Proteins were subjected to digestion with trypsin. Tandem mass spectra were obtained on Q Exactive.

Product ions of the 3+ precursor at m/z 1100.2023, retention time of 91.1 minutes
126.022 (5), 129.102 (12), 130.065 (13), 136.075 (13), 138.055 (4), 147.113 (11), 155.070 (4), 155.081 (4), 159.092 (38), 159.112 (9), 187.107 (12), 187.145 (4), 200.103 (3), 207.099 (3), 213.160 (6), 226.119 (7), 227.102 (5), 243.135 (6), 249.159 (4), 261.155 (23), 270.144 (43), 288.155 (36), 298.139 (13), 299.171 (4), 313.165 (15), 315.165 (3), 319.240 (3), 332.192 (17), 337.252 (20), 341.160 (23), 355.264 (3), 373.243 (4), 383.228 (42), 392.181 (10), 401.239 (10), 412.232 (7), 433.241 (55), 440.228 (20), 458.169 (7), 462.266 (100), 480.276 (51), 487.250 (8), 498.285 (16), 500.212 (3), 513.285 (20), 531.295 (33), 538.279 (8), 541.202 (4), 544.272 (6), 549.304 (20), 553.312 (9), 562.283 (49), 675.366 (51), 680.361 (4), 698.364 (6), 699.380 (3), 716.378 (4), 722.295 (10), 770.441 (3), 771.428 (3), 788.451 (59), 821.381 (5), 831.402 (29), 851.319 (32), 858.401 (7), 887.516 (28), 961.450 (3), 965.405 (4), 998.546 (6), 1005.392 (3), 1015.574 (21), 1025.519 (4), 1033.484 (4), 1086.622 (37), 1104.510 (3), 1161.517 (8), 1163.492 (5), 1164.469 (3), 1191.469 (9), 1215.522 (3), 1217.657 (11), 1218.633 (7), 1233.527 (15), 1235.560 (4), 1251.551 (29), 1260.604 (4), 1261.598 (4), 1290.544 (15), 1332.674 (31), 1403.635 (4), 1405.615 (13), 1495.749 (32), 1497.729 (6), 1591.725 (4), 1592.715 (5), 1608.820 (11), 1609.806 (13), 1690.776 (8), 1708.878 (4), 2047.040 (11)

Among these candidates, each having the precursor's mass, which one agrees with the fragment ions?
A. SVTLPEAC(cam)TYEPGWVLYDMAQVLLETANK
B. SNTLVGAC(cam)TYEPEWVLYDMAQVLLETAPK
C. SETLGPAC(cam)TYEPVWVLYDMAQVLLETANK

A, i.e. SVTLPEAC(cam)TYEPGWVLYDMAQVLLETANK. Matching the b and y ions to the spectrum gives 24 for A, 1 for B and 17 for C.

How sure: 0.99
Assigned peaks:
| m/z | ion |
|---|---|
| 147.11 | y1 |
| 261.16 | y2 |
| 332.19 | y3 |
| 433.24 | y4 |
| 562.28 | y5 |
| 675.37 | y6 |
| 788.45 | y7 |
| 887.52 | y8 |
| 1015.57 | y9 |
| 1086.62 | y10 |
| 1217.66 | y11 |
| 1332.67 | y12 |
| 1495.75 | y13 |
| 1608.82 | y14 |
| 187.11 | b2 |
| 288.16 | b3 |
| 401.24 | b4 |
| 498.29 | b5 |
| 698.36 | b7 |
| 858.40 | b8 |
| 1251.55 | b11 |
| 1405.62 | b13 |
| 1591.73 | b14 |
| 1690.78 | b15 |
| 129.10 | y1-H2O |
| 315.17 | y3-NH3 |
| 544.27 | y5-H2O |
| 770.44 | y7-H2O |
| 771.43 | y7-NH3 |
| 998.55 | y9-NH3 |
| 1497.73 | y26-NH3 2+ |
| 270.14 | b3-H2O |
| 383.23 | b4-H2O |
| 480.28 | b5-H2O |
| 680.36 | b7-H2O |
| 1104.51 | b10-H2O |
| 1233.53 | b11-H2O |
| 159.11 | a2 |
| 373.24 | a4 |
| 155.08 | int. PG |
| 200.10 | int. AQ |
| 213.16 | int. VL |
| 227.10 | int. PE |
| 243.14 | int. LE |
| 298.14 | int. PEA |
| 299.17 | int. AQV |
| 341.16 | int. PGW |
| 392.18 | int. LYD |
| 440.23 | int. PGWV |
| 458.17 | int. PEAC(cam) |
| 553.31 | int. PGWVL |
| 716.38 | int. PGWVLY |
| 136.08 | imm(Y) |
| 159.09 | imm(W) |
| 1592.72 | b14 13C |